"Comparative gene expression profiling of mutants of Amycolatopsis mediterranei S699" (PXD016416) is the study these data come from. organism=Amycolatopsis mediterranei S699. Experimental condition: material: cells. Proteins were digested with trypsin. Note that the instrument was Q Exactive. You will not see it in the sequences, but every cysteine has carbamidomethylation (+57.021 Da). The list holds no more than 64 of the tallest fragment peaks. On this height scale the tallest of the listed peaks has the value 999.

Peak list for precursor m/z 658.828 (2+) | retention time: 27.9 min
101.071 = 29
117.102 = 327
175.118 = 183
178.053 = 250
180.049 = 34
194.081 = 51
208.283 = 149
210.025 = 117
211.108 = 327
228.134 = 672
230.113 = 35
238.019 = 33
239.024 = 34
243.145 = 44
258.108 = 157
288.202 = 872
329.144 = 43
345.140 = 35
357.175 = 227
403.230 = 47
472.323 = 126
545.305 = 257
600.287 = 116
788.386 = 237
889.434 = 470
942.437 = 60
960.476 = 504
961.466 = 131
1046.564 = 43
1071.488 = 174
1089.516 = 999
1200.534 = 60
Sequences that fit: {"VQEATQDAADIR": "confident, 99%"}
Calculated monoisotopic mass: 1315.6368 Da; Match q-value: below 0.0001; From protein: Chromosome segregation-related protein (RAM_07990, A0A9R0NT11); Protein positions: 210-221; Measured neutral mass: 1315.641 Da; Residues the ladder does not order: V1-Q2, Q6-D7
Peak identities:
ion	m/z
immonium Q	101.071
y1	175.118
b2-NH3	211.108
b2	228.134
internal TQ	230.113
internal QE	258.108
y2	288.202
internal QEA	329.144
internal TQD	345.140
b3	357.175
y3	403.230
y5	545.305
y11-H2O^2	600.287
y7	788.386
y8	889.434
y9	960.476
y10	1089.516
y11-NH3	1200.534